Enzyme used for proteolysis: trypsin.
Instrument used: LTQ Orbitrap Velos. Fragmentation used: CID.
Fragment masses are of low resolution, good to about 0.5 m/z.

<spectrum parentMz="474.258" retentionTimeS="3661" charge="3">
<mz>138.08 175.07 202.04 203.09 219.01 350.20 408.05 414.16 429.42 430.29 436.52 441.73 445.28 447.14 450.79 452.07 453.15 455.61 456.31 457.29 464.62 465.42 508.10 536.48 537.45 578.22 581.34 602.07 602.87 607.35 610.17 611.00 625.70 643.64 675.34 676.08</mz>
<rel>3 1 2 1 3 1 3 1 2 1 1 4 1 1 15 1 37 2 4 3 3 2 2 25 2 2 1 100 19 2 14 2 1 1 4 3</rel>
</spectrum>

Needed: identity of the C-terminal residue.
That is lysine (K).

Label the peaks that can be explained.
m/z 602.07: y11(2+)
m/z 536.48: y10(2+)
m/z 450.79: y12(3+)
m/z 675.34: y12(2+)
m/z 408.05: y7(2+)
m/z 219.01: b2
m/z 508.10: y9(2+)

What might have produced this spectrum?
AM[Oxidation]MGAEAIKELLK
Conf.: probable
Lower-ranked matches: AMM[Oxidation]GAEAIKELLK - outside chance
The fragments leave the site open.

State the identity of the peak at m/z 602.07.
The peak at m/z 602.07 is assigned to y11(2+), which represents the last 11 residues (MGAEAIKELLK), charge 2+.